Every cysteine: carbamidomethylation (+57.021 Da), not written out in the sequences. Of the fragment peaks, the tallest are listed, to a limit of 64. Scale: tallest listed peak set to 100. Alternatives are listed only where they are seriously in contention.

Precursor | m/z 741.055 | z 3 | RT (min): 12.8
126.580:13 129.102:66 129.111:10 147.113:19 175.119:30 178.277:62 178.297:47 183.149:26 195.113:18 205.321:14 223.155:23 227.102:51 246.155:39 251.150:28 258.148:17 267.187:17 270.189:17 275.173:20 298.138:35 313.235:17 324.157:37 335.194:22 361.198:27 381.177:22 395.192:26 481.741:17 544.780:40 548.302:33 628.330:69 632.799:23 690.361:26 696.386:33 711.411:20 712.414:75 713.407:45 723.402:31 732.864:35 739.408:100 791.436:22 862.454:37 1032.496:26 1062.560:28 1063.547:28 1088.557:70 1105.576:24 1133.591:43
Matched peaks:
739.408  b7
1088.557  y12
129.102  y1-H2O
1133.591  b11
544.780  y12 2+
246.155  b5-H2O 2+
862.454  y10
324.157  int(EPP)
298.138  int(PEA)
732.864  y16-H2O 2+
548.302  y6
1062.560  b10
361.198  b7-H2O 2+
395.192  int(PPEA)
335.194  y3
791.436  y9
711.411  a7
147.113  y1
270.189  b2
313.235  a3
Matches:
#1 IRAAPTEPPEAPEATAAGGVTSK	0.90
Modifications: none
Molecular formula: C95H157N27O34
Explained intensity: 48%
Bonds covered: 9 of 22
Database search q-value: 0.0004
From protein: Triokinase/FMN cyclase (Tkfc, Q8VC30)
Order not shown by the fragments: I1-R2, A3-E7, P8-E10, P12-E13, T15-A17, G18-V20, T21-S22

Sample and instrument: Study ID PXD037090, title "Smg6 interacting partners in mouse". This one is from Mus musculus. Sample details: material: chromatoid body from testis; genotype: Smg6 germ-cell conditional knockout (Ngn3-Cre); extract: DDX4 immunoprecipitation (chromatoid body isolation). The proteins underwent trypsin digestion. Peptides were fragmented with HCD and the spectra were recorded on LTQ Orbitrap Elite.